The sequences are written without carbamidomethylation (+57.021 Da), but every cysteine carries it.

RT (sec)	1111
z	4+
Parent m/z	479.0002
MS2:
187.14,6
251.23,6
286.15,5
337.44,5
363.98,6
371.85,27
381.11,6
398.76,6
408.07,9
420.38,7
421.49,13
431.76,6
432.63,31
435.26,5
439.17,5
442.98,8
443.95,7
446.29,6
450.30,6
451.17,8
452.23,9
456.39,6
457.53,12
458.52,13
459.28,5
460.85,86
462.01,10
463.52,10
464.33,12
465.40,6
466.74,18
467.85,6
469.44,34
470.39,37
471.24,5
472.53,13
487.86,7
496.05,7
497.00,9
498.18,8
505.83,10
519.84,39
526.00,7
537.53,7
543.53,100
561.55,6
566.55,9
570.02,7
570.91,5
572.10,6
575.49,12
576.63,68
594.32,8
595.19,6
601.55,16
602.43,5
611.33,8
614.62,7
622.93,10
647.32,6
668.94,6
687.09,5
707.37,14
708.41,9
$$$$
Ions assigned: y8^2+ at 505.83, y10^2+ at 622.93, y11^3+ at 458.52, y13^3+ at 519.84, y14^3+ at 543.53, y15^3+ at 576.63, b2 at 187.14, b3 at 286.15, b9^2+ at 452.23
Top hit: GEVAAIKPHPAQSEWHR
Reliability: 90%
Mods: none
Chemical formula: C85H129N27O24
Theoretical neutral mass: 1911.9704 Da
Precursor mass error: +0.7 ppm
Bonds covered: 6 of 16
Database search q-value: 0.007
Protein match: Aldehyde dehydrogenase domain-containing protein (CHLRE_12g501050v5, A0A2K3D385)
Protein positions: 189-205
Taxon: Chlamydomonas reinhardtii
Observed mass: 1911.972 Da

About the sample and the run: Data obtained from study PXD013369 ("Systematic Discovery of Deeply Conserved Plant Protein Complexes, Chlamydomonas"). Sample organism: Chlamydomonas reinhardtii. Recorded for this sample: run type: fraction series; material: whole cells; fraction: 50. Proteolytic enzyme: trypsin. Fragmented by CID. The fragment scans are low resolution (about ±0.5 m/z).